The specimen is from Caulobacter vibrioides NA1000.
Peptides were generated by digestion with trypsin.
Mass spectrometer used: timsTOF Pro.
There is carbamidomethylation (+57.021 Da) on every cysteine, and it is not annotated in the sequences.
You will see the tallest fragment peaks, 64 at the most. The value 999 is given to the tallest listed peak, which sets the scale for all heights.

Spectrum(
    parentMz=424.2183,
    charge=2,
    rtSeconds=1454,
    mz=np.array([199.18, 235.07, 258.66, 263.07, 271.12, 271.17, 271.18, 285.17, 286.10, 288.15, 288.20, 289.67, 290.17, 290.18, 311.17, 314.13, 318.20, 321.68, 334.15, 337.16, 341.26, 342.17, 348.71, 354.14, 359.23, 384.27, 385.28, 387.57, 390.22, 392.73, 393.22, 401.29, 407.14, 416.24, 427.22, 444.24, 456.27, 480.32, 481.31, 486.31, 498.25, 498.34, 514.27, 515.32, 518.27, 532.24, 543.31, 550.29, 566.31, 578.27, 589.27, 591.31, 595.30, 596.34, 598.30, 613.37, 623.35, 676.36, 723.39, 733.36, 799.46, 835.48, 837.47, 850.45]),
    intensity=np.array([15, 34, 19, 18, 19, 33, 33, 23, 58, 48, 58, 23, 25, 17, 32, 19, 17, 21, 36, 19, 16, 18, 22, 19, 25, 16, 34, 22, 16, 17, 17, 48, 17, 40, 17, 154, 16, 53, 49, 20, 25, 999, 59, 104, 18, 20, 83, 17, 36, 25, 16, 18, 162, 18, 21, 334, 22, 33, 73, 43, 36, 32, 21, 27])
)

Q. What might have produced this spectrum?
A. SM[+15.9949]DPLLR
Estimated probability: 90%

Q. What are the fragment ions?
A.
* 235.07 = b2+
* 263.07 = internal M[+15.9949]D
* 271.18 = y2-NH3+
* 288.20 = y2+
* 384.27 = y3-NH3+
* 401.29 = y3+
* 481.31 = y4-NH3+
* 498.34 = y4+
* 596.34 = y5-NH3+
* 613.37 = y5+

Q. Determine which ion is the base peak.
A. That peak, m/z 498.34, is y4+: the last 4 residues (PLLR), charge 1+.

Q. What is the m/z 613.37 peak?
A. mz=613.37; ion=y5+; description=the last 5 residues (DPLLR), charge 1+

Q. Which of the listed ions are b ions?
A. b2.

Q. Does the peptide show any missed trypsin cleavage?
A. No site was missed.